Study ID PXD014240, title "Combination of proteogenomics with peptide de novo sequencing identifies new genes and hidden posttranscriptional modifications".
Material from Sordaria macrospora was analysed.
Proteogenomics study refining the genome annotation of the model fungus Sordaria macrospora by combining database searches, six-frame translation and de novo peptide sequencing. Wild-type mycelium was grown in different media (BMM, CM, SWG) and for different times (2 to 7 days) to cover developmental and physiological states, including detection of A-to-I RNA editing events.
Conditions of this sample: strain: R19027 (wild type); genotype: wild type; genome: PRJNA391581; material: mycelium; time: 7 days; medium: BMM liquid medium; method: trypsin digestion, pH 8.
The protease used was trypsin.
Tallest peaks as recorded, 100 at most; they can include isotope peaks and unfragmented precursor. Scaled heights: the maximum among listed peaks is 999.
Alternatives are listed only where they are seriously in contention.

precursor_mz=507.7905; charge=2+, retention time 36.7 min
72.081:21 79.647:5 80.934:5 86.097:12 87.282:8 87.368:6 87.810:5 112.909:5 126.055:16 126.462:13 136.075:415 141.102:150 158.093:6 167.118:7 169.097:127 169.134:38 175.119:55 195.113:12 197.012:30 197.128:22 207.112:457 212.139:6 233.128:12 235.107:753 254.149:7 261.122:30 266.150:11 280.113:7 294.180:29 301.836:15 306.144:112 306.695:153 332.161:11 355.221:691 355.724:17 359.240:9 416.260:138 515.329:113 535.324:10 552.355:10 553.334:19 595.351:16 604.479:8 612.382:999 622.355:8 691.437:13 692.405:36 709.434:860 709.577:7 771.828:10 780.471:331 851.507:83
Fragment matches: 612.38: y6 | 709.43: y7 | 235.11: b2 | 355.22: y7++ | 207.11: a2 | 136.08: imm. Y | 780.47: y8 | 306.70: y6++ | 141.10: int(AP-CO) | 416.26: y4 | 169.10: int(AP) | 515.33: y5 | 306.14: b3 | 851.51: y9 | 175.12: y1 | 169.13: int(PV-CO) | 692.41: y7-NH3 | 294.18: int(PPV) | 197.13: int(PV) | 72.08: imm. V | 355.72: y7++ isotope | 595.35: y6-NH3 | 195.11: int(PP) | 86.10: imm. L/I | 266.15: int(APP) | 535.32: int(PPVGAL) | 359.24: y3 | 254.15: int(PVG) | 167.12: int(PP-CO) | 158.09: y1-NH3
Sequences that fit:
#1 YAAPPVGALR (confidence 99%)
Theoretical neutral mass: 1013.5658 Da | Error: +0.6 ppm | Protein: Carboxylic ester hydrolase (SMACR_01444, A0A8S8ZVR4) | Location: 54-63 | Species: Sordaria macrospora | Measured neutral mass: 1013.566 Da